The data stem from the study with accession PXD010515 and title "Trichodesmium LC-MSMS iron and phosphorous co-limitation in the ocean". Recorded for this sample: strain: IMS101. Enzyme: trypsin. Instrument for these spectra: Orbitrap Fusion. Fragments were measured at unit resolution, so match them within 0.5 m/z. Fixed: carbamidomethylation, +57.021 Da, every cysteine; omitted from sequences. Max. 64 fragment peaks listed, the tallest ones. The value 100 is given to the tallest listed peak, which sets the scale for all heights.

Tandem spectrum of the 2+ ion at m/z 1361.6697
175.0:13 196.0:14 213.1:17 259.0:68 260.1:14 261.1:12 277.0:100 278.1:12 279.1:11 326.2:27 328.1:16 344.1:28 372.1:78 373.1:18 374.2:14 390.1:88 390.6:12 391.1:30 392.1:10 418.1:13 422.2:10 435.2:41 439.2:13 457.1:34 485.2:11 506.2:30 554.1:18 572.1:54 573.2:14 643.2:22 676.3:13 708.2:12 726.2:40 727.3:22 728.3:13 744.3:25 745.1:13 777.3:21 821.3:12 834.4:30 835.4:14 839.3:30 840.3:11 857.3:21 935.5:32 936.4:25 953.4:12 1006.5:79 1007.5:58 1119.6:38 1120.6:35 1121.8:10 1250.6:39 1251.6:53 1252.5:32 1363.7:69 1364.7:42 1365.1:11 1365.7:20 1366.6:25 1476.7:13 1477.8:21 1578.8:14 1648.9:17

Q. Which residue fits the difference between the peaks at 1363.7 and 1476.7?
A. The separation is 113.0, consistent with leucine or isoleucine (L/I) at residue mass 113.1.

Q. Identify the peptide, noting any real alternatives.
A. EM[+15.9949]LLPDDEDATIIMIATGTGIAPYR (near certain)

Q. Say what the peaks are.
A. 175.0 (y1) | 259.0 (b2-H2O) | 277.0 (b2) | 372.1 (b3-H2O) | 373.1 (b3-H2O M+1) | 390.1 (b3) | 418.1 (y3-NH3) | 435.2 (y3) | 485.2 (b4-H2O) | 506.2 (y4) | 676.3 (y6) | 777.3 (y7) | 834.4 (y8) | 835.4 (y8 M+1) | 935.5 (y9) | 1006.5 (y10) | 1007.5 (y10 M+1) | 1119.6 (y11) | 1250.6 (y12) | 1363.7 (y13) | 1364.7 (y13 M+1) | 1476.7 (y14) | 1648.9 (y16)